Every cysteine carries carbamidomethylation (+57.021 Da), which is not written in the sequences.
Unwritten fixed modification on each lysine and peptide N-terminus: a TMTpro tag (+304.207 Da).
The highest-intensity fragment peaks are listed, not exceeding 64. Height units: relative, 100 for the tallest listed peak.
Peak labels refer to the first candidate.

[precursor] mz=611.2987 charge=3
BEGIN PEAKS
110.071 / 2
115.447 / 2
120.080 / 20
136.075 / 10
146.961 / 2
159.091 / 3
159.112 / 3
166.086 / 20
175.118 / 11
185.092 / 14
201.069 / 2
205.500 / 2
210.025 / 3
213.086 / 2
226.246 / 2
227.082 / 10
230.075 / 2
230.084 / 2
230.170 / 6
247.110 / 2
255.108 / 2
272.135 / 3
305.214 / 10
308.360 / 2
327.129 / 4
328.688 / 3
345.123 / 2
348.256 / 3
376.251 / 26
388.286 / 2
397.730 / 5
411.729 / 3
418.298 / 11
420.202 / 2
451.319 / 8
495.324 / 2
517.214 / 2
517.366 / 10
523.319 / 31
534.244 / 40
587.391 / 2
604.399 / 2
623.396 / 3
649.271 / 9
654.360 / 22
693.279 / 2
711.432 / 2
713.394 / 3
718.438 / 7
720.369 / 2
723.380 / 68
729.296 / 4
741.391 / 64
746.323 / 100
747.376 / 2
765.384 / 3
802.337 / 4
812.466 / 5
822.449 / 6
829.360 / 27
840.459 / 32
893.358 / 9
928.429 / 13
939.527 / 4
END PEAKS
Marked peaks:
| m/z | ion |
|---|---|
| 175.118 | y1 +R |
| 420.202 | y3 +MN |
| 534.244 | y4 +N |
| 649.271 | y5 +D |
| 746.323 | y6 +P |
| 893.358 | y7 +M[Oxidation] |
| 376.251 | b1 +A |
| 523.319 | b2 +F |
| 654.360 | b3 +M |
| 741.391 | b4 +S |
| 840.459 | b5 +V |
| 939.527 | b6 +V |
| 272.135 | y2-NH3 |
| 517.214 | y4-NH3 |
| 729.296 | y6-NH3 |
| 829.360 | y7-CH4SO |
| 928.429 | y8-CH4SO |
| 723.380 | b4-H2O |
| 822.449 | b5-H2O |
| 348.256 | a1 |
| 495.324 | a2 |
| 713.394 | a4 |
| 812.466 | a5 |
| 185.092 | internal-PD-CO |
| 213.086 | internal-PD |
| 230.075 | internal-DN |
| 247.110 | internal-VM[Oxidation] |
| 327.129 | internal-PDN |
| 120.080 | immonium F |
| 305.214 | cleaved tag |
Leading candidate: AFMSVVM[Oxidation]PDNMNR, very high, 99%
Theoretical neutral mass: 1830.8751 Da | Error: -0.5 ppm | Backbone bonds with an ion: 11 of 12

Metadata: Enzymatic digestion was performed using trypsin. Acquired on Orbitrap Exploris 480. The software merged each recognised isotope cluster into one peak at charge 1.